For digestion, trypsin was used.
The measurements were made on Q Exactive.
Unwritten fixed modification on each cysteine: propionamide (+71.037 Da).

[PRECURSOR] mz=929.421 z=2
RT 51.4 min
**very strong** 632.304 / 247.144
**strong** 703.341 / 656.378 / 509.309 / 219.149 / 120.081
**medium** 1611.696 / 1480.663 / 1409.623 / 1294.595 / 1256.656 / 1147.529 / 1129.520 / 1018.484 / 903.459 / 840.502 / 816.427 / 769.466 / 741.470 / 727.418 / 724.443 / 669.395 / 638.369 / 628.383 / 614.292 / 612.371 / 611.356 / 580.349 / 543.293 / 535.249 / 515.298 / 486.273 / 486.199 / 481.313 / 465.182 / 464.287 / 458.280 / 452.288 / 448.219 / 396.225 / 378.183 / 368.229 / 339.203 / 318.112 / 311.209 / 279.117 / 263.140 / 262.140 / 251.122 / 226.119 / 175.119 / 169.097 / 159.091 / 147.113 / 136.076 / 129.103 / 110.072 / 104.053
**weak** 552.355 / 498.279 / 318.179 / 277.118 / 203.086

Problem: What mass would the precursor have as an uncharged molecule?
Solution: With 1.00728 as the proton mass, (m/z − 1.00728) × 2 = 1856.827 Da.

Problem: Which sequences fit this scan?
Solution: VFMADFEDSLAPSWDK
Conf.: 0.99

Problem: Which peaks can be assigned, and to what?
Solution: [(104.053, "immonium M"), (120.081, "immonium F"), (129.103, "y1-H2O"), (147.113, "y1"), (159.091, "immonium W"), (169.097, "internal AP"), (203.086, "internal MA"), (219.149, "a2"), (247.144, "b2"), (251.122, "internal FM-CO"), (262.140, "y2"), (277.118, "internal FE"), (279.117, "internal FM"), (318.112, "internal MAD"), (378.183, "b3"), (448.219, "y3"), (465.182, "internal FMAD"), (486.199, "internal PSWD"), (535.249, "y4"), (614.292, "y5-H2O"), (632.304, "y5"), (703.341, "y6"), (816.427, "y7"), (903.459, "y8"), (1018.484, "y9"), (1129.520, "y10-H2O"), (1147.529, "y10"), (1294.595, "y11"), (1409.623, "y12"), (1480.663, "y13"), (1611.696, "y14")]

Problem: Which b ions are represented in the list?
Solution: b2 and b3.

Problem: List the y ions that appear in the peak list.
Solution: y1, y2, y3, y4, y5, y6, y7, y8, y9, y10, y11, y12, y13 and y14.